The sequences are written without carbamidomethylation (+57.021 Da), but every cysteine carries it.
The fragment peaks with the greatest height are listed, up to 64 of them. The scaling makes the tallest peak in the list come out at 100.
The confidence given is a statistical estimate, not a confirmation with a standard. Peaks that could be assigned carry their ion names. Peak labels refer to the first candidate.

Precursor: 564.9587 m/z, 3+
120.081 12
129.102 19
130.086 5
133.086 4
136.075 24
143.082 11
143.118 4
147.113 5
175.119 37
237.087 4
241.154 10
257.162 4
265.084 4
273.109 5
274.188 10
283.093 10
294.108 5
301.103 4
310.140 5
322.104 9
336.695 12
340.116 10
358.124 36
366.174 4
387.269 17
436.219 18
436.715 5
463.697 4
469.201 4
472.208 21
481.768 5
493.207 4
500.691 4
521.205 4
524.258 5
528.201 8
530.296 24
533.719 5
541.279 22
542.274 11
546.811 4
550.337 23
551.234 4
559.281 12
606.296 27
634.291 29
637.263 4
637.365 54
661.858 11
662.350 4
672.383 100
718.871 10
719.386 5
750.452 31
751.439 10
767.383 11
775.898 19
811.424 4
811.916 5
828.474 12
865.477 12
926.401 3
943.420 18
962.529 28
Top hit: unknown

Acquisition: This sample is of Mus musculus origin. The study combines metabolic labelling of live mice with heavy lysine (K6) and proteomic profiling to measure protein turnover and abundance in brain and spinal cord. Mouse models of neurodegeneration (TgCRND8, App NL-F knockin, SOD1-G93A) at presymptomatic and symptomatic ages are compared with age-matched wild-type mice, and ageing wild-type mice are also compared. The sample: medium: heavy lysine (13C6-lysine) diet. Enzyme used for proteolysis: trypsin. Tandem mass spectra were obtained on Q Exactive by means of HCD fragmentation.